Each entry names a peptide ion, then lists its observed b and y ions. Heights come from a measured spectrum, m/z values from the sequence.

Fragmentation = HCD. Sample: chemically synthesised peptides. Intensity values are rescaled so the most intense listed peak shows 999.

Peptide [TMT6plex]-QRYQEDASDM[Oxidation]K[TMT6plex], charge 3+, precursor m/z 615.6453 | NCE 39
257.67[80] (b2(2+))
319.67[20] (y3(2+))
339.20[30] (b3(2+))
358.23[30] (b1)
363.19[10] (y4(2+))
376.28[150] (y1)
403.23[50] (b4(2+))
467.75[110] (b5(2+))
514.33[20] (b2)
523.31[90] (y2)
525.26[999] (b6(2+))
560.78[110] (b7(2+))
604.30[80] (b8(2+))
661.81[490] (b9(2+))
677.39[30] (b3)
725.37[30] (y4)
735.33[10] (b10(2+))
744.35[10] (y10(2+))
796.41[60] (y5)
911.43[10] (y6)
1049.52[40] (b6)
1322.62[30] (b9)

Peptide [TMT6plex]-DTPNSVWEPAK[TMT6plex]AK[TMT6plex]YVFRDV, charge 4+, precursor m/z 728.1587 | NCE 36
345.20[80] (b1)
446.24[240] (b2)
584.69[519] (y11(3+))
627.70[80] (y12(3+))
657.34[240] (b4)
689.73[200] (y13(3+))
722.75[80] (y14(3+))
744.37[440] (b5)
792.49[40] (y9(2+))
822.13[40] (y17(3+))
828.01[80] (y10(2+))
843.44[440] (b6)
855.81[40] (y18(3+))
876.53[999] (y11(2+))
941.05[200] (y12(2+))
1029.52[80] (b7)
1034.09[360] (y13(2+))
1158.56[80] (b8)

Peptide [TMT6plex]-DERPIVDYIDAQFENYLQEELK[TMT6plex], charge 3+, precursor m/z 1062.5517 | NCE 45
315.67[50] (b3(2+))
345.20[350] (b1)
376.28[500] (y1)
420.74[120] (b5(2+))
470.28[50] (b6(2+))
474.24[100] (b2)
489.36[300] (y2)
527.79[999] (b7(2+))
609.32[220] (b8(2+))
618.40[200] (y3)
630.34[120] (b3)
665.86[90] (b9(2+))
723.38[879] (b10(2+))
747.45[160] (y4)
758.90[160] (b11(2+))
822.93[160] (b12(2+))
875.50[120] (y5)
896.46[60] (b13(2+))
988.59[80] (y6)
1054.57[380] (b7)
1217.64[80] (b8)
1445.75[150] (b10)

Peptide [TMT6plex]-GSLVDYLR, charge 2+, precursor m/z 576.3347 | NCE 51
175.12[999] (y1)
287.19[190] (b1)
288.20[100] (y2)
333.18[20] (y5(2+))
374.22[669] (b2)
451.27[400] (y3)
487.31[719] (b3)
566.29[40] (y4)
586.38[190] (b4)
665.36[20] (y5)
701.40[629] (b5)

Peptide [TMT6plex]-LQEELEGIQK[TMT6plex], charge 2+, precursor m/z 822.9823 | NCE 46
343.25[999] (b1)
376.28[460] (y1)
471.31[749] (b2)
504.33[330] (y2)
600.36[719] (b3)
617.42[80] (y3)
674.44[210] (y4)
729.40[929] (b4)
803.48[80] (y5)
842.48[230] (b5)
916.57[30] (y6)
971.52[190] (b6)
1028.55[210] (b7)
1045.61[20] (y7)
1141.63[20] (b8)

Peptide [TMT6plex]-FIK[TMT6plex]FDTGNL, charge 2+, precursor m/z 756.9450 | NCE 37
246.14[20] (y2)
377.24[210] (b1)
490.32[100] (b2)
497.83[60] (b4(2+))
555.34[999] (b5(2+))
605.87[80] (b6(2+))
634.38[100] (b7(2+))
691.40[220] (b8(2+))
847.58[20] (b3)
1023.57[50] (y7)
1109.68[20] (b5)
1136.65[40] (y8)

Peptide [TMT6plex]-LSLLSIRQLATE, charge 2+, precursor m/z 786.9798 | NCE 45
148.06[220] (y1)
249.11[240] (y2)
343.25[689] (b1)
430.29[989] (b2)
506.84[330] (b7(2+))
543.37[999] (b3)
570.87[60] (b8(2+))
627.41[110] (b9(2+))
656.45[839] (b4)
662.93[50] (b10(2+))
713.45[50] (b11(2+))
717.39[100] (y6)
743.49[869] (b5)
830.47[90] (y7)
856.57[190] (b6)
917.51[130] (y8)
1012.67[60] (b7)
1030.59[140] (y9)
1143.67[100] (y10)
1230.71[170] (y11)

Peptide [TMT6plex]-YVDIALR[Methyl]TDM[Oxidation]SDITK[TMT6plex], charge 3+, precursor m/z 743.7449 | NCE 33
376.28[190] (y1)
393.23[180] (b1)
477.32[230] (y2)
492.30[70] (b2)
537.83[70] (b7(2+))
590.41[430] (y3)
607.33[529] (b3)
645.87[999] (b9(2+))
705.43[100] (y4)
719.38[70] (b10(2+))
720.41[130] (b4)
755.41[40] (y11(2+))
791.45[170] (b5)
792.47[220] (y5)
811.95[360] (y12(2+))
820.41[290] (b12(2+))
869.47[90] (y13(2+))
904.53[150] (b6)
919.00[140] (y14(2+))
939.50[110] (y6)

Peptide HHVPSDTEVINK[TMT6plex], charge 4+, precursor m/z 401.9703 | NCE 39
275.13[529] (b2)
279.64[30] (b5(2+))
337.16[100] (b6(2+))
374.19[619] (b3)
376.28[549] (y1)
387.68[70] (b7(2+))
490.32[999] (y2)
558.28[20] (b5)
603.40[110] (y3)
673.31[120] (b6)
774.35[80] (b7)
903.40[110] (b8)

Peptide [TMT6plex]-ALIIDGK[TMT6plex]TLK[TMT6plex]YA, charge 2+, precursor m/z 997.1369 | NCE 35
301.21[569] (b1)
414.29[999] (b2)
527.38[440] (b3)
585.39[40] (b7(2+))
610.38[110] (y3)
619.90[519] (y7(2+))
640.46[140] (b4)
677.41[30] (y8(2+))
692.45[50] (b9(2+))
723.46[80] (y4)
733.95[40] (y9(2+))
755.49[420] (b5)
790.49[70] (y10(2+))
824.51[120] (y5)
847.04[50] (y11(2+))
871.08[320] (b10(2+))
952.61[130] (b11(2+))
1169.77[70] (b7)
1238.79[280] (y7)
1353.81[150] (y8)
1466.90[120] (y9)
1579.98[60] (y10)